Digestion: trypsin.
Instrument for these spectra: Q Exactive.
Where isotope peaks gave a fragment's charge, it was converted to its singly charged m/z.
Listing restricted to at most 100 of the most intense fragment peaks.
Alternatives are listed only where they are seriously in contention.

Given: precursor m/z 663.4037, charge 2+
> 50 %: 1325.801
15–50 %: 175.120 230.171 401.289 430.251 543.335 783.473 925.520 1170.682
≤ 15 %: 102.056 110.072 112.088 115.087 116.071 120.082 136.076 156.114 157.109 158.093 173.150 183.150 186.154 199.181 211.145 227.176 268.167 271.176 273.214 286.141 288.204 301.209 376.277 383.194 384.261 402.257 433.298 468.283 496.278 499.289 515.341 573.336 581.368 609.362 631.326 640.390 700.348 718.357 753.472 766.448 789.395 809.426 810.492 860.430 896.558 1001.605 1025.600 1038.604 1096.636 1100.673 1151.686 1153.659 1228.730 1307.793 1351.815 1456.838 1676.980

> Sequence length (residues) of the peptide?
A total of 10 residues.

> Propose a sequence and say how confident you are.
1. (tmt)-AEIPLGDILR (confidence 99%)

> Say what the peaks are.
* 175.12 = y1+
* 288.20 = y2+
* 401.29 = y3+
* 573.34 = y5+
* 783.47 = y7+
* 896.56 = y8+
* 1025.60 = y9+
* 301.21 = b1+
* 430.25 = b2+
* 543.34 = b3+
* 640.39 = b4+
* 753.47 = b5+
* 810.49 = b6+
* 925.52 = b7+
* 1038.60 = b8+
* 1151.69 = b9+
* 157.11 = y1-H2O+
* 158.09 = y1-NH3+
* 271.18 = y2-NH3+
* 384.26 = y3-NH3+
* 499.29 = y4-NH3+
* 766.45 = y7-NH3+
* 273.21 = a1+
* 402.26 = a2+
* 515.34 = a3+
* 1325.80 = p+
* 183.15 = internal-IP-CO
* 199.18 = internal-IL-CO
* 211.15 = internal-IP
* 227.18 = internal-IL
* 268.17 = internal-PLG
* 286.14 = internal-LGD
* 383.19 = internal-PLGD
* 496.28 = internal-PLGDI
* 609.36 = internal-PLGDIL
* 102.06 = E immonium
* 112.09 = R-NH3 immonium
* 230.17 = tag ion

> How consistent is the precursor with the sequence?
Error in ppm: +0.8 (calculated m/z 663.4031).